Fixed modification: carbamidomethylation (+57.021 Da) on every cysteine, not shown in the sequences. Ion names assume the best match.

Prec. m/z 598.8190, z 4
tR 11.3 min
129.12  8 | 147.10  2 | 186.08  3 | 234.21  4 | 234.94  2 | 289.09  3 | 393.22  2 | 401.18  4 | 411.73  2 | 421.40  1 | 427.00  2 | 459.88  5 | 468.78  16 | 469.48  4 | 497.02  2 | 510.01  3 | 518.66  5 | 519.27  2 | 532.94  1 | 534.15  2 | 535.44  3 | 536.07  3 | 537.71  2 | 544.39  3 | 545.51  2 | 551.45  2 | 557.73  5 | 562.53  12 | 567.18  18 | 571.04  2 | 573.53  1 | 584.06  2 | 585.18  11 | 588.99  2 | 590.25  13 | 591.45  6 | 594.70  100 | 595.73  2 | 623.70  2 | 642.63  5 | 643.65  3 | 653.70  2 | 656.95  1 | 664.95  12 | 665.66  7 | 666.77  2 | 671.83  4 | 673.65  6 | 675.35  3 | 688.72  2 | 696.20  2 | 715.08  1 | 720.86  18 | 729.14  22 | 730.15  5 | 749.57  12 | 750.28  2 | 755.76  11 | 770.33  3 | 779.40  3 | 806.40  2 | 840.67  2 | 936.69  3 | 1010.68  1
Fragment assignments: 234.21 -> y2, 186.08 -> y3^2+, 936.69 -> y9, 468.78 -> y9^2+, 401.18 -> b3, 535.44 -> b9^2+, 585.18 -> b10^2+, 729.14 -> b12^2+, 749.57 -> b20^3+, 664.95 -> b11^2+ or y18^3+, 594.70 -> parent-18^4+
Best candidate: REDVERGQVVCKPGSVKPHSK (99%)
Formula: C100H170N34O32S
Monoisotopic mass: 2391.2441 Da
Precursor mass error: +1.2 ppm
Intensity explained: 48%
Cleavages seen: 7 of 20

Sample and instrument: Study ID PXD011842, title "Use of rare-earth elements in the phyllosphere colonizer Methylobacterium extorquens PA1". Species: Methylorubrum extorquens PA1. Sample conditions: strain: PA1; material: bacterial cells. Enzyme used for proteolysis: trypsin. Setup: Orbitrap Fusion, HCD. Fragments were measured at unit resolution, so match them within 0.5 m/z.